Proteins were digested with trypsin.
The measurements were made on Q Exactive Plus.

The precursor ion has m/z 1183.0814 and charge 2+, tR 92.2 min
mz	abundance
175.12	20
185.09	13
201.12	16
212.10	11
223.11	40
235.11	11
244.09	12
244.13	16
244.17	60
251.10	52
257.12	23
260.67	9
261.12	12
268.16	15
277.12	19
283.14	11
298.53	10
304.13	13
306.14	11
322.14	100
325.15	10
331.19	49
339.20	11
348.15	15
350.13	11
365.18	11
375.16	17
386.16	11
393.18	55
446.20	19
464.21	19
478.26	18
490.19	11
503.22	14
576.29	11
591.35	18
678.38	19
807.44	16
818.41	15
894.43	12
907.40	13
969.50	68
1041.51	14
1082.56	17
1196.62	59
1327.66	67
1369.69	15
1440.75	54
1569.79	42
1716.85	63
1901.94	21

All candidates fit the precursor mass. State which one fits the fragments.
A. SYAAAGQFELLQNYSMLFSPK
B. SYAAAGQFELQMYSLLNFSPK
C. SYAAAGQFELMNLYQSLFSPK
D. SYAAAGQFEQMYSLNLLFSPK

C, peptide SYAAAGQFELMNLYQSLFSPK. Matched fragment ions of the b and y series: 13 for A, 12 for B, 16 for C and 12 for D.

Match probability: 0.99
Annotated peaks: SP internal (185.09); SL internal (201.12); a2 (223.11); YA internal (235.11); y2 (244.17); b2 (251.10); AGQ internal (257.12); FE internal (277.12); b3-18 (304.13); YAA internal (306.14); b3 (322.14); y3 (331.19); a4 (365.18); b4-18 (375.16); b4 (393.18); b5-18 (446.20); b5 (464.21); y4 (478.26); b6-18 (503.22); y5 (591.35); y6 (678.38); b9-18 (907.40); y8 (969.50); y10 (1196.62); y11 (1327.66); y12 (1440.75); y13 (1569.79); y14 (1716.85); y16 (1901.94)